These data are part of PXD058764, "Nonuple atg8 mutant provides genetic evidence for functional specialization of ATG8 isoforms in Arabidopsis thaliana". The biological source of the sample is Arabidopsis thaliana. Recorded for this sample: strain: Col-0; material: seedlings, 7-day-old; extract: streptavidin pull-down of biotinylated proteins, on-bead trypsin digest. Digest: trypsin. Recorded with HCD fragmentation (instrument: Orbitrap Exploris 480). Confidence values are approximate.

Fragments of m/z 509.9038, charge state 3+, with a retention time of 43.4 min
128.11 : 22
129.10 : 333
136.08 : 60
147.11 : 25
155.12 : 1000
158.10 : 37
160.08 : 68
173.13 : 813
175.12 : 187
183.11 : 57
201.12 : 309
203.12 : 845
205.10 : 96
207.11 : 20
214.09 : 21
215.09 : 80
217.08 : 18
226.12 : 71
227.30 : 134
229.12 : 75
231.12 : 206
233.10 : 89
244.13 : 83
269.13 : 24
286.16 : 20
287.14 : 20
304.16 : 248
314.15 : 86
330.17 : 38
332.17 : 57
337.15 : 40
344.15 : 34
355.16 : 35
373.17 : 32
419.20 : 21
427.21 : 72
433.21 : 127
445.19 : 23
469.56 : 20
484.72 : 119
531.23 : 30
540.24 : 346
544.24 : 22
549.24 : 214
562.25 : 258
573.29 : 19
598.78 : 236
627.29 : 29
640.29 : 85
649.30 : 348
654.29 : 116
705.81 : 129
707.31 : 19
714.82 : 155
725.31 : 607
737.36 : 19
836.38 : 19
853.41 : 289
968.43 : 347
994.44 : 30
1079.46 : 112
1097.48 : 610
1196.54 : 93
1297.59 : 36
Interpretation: VMTVEDKYEEER
Posterior probability: 99%
Calculated mass: 1526.6923 Da; Precursor mass error: -1.8 ppm; Matched intensity: 78%; Bond coverage: 11 of 11; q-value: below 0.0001; Order taken from the database: none
Explained peaks: 175.12 [y1], 304.16 [y2], 433.21 [y3], 562.25 [y4], 725.31 [y5], 853.41 [y6], 427.21 [y6²⁺], 968.43 [y7], 484.72 [y7²⁺], 1097.48 [y8], 549.24 [y8²⁺], 1196.54 [y9], 598.78 [y9²⁺], 1297.59 [y10], 649.30 [y10²⁺], 714.82 [y11²⁺], 231.12 [b2], 332.17 [b3], 287.14 [y2-NH3], 544.24 [y4-H2O], 836.38 [y6-NH3], 1079.46 [y8-H2O], 540.24 [y8-H2O²⁺], 640.29 [y10-H2O²⁺], 705.81 [y11-H2O²⁺], 314.15 [b3-H2O], 203.12 [a2], 173.13 [internal-TV-CO], 183.11 [internal-TV-H2O], 201.12 [internal-TV], 205.10 [internal-MT-CO], 215.09 [internal-MT-H2O], 229.12 [internal-VE], 233.10 [internal-MT], 244.13 [internal-DK], 330.17 [internal-TVE], 344.15 [internal-VED], 355.16 [internal-EDK-H2O], 373.17 [internal-EDK], 445.19 [internal-TVED], 136.08 [imm Y]